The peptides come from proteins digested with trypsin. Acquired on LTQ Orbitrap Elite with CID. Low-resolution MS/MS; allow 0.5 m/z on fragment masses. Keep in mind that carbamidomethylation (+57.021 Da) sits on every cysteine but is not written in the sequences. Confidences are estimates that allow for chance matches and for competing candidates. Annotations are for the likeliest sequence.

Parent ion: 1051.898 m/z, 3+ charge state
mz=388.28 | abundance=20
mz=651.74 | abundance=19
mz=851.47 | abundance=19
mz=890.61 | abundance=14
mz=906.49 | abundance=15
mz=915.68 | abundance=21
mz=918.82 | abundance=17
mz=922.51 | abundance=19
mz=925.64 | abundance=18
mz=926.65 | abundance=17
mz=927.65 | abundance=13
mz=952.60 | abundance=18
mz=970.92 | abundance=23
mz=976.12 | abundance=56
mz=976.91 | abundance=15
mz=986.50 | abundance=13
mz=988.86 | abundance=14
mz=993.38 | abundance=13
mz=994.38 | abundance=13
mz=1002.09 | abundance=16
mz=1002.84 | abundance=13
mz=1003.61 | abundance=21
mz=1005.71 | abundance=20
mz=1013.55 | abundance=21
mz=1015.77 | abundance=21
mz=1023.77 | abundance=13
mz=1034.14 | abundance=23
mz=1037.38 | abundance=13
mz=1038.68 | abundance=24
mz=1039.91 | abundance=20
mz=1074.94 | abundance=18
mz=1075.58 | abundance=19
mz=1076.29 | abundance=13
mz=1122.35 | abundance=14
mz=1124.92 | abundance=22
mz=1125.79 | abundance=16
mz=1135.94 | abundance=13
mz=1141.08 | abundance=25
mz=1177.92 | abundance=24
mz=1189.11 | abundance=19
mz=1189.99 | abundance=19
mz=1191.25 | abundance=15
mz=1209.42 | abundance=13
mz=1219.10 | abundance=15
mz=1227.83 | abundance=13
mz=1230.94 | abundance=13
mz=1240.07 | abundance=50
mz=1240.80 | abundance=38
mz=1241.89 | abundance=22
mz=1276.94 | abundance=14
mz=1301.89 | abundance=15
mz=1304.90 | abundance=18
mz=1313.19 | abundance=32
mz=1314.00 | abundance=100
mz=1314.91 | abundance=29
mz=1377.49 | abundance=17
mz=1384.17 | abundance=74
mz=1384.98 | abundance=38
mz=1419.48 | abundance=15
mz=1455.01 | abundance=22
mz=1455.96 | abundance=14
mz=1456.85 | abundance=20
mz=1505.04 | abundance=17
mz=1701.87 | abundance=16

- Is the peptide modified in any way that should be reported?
  No, there is none to report.

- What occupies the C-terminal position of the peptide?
  K (lysine).

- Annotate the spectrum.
  y4 388.28
y12 1301.89
y17++ 915.68
y21++ 1124.92
y22++ 1189.11
y23++ 1240.07
y24++ 1313.19
y25++ 1377.49
y27+++ 976.12
b8 906.49
b9 1005.71
b22++ 1219.10
b25++ 1384.17
b26++ 1419.48

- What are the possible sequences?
  VEATKFTEVGYVGKEVDSIIRDLTDAAVK, probability 90%

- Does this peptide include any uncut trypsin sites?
  3 in total, after K5, K14 and R21.

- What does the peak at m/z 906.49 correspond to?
  The ion b8 accounts for m/z 906.49: the first 8 residues (VEATKFTE), charge 1+.

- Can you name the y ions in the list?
  y4, y12, y17, y21, y22, y23, y24, y25 and y27.

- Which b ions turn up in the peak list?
  b8, b9, b22, b25 and b26.